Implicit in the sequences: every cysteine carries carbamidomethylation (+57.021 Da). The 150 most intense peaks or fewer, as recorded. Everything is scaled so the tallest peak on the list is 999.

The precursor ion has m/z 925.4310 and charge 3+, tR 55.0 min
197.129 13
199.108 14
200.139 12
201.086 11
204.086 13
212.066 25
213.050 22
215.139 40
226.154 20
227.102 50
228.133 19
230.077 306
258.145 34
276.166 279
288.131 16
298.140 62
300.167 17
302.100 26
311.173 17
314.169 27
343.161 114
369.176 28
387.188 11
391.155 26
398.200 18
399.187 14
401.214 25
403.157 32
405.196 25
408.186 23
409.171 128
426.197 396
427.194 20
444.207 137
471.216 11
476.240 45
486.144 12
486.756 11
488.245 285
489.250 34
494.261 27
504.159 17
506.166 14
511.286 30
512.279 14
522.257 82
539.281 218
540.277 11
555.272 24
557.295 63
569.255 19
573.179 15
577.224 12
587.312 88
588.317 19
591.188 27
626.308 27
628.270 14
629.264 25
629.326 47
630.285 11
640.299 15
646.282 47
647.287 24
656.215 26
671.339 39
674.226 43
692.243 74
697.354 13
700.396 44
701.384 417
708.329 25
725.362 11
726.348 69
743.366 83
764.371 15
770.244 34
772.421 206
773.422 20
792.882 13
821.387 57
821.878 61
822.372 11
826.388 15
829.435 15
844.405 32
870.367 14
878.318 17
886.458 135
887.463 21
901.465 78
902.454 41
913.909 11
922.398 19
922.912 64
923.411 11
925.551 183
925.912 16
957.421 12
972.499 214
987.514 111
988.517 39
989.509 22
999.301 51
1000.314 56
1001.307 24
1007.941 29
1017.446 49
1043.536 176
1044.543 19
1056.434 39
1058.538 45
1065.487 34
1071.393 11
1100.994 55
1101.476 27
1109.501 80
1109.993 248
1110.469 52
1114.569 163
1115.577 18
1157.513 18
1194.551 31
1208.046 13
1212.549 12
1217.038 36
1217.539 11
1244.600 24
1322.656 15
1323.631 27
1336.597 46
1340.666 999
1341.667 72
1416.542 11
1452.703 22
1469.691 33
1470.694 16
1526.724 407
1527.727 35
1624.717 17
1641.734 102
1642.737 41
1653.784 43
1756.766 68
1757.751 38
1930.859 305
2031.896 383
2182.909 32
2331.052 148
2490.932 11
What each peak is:
- y3 +EEK, 405.196
- y4 +A, 476.240
- y6 +PK, 701.384
- y7 +A, 772.421
- y8 +E, 901.465
- y9 +A, 972.499
- y9^2, 486.756
- y10 +A, 1043.536
- y11 +A, 1114.569
- y13 +PE, 1340.666
- y14 +E, 1469.691
- y15 +G, 1526.724
- y16 +N[+0.9840], 1641.734
- y16^2, 821.387
- y17 +D, 1756.766
- y18^2 +S, 922.398
- y19 +S, 1930.859
- y20 +T, 2031.896
- y21^2 +W, 1109.501
- y22 +L, 2331.052
- b2 +DN, 230.077
- b3 +L, 343.161
- b4 +T, 444.207
- b5 +L, 557.295
- b6 +W, 743.366
- b7 +T, 844.405
- y2-H2O, 258.145
- y3-H2O, 387.188
- y5-NH3, 587.312
- y13-H2O, 1322.656
- y13-NH3, 1323.631
- y14-NH3, 1452.703
- y16-NH3, 1624.717
- y17-NH3^2, 870.367
- y18-NH3^2, 913.909
- y19-NH3^2, 957.421
- y20-NH3^2, 1007.941
- y21-NH3^2, 1100.994
- y22-NH3^2, 1157.513
- y23-NH3^2, 1208.046
- b2-H2O, 212.066
- b2-NH3, 213.050
- b4-H2O, 426.197
- b5-H2O, 539.281
- b6-H2O, 725.362
- b6-NH3, 726.348
- int(LT-H2O), 197.129
- int(EP-CO), 199.108
- int(KA), 200.139
- int(EA), 201.086
- int(LT), 215.139
- int(PK), 226.154
- int(EP), 227.102
- int(NL), 228.133
- int(PEA), 298.140
- int(N[+0.9840]GE), 302.100
- int(PEAA), 369.176
- int(TLW), 401.214
- int(PKAEE), 555.272
- int(PEAAAE), 569.255
- y5-NH3+i, 588.317
- y7+i, 773.422
- y10+i, 1044.543
- y11+i, 1115.577
- y13+i, 1341.667
- y14+i, 1470.694
- y15+i, 1527.727
- y16+i, 1642.737
ID: DNLTLWTSSDN[+0.9840]GEPEAAAEAPKAEEK - 95%
Modified residues: deamidation on N11
Error: +5.2 ppm
Share of listed intensity explained: 65%
Bond coverage: 20 of 25
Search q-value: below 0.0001
Precursor neutral mass: 2773.271 Da

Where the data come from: The sample was prepared from Sordaria macrospora. Recorded for this sample: strain: R19027 (wild type); genotype: wild type; genome: PRJNA391581; material: mycelium; time: 7 days; medium: BMM liquid medium; method: trypsin digestion, pH 8. Cleavage enzyme: trypsin.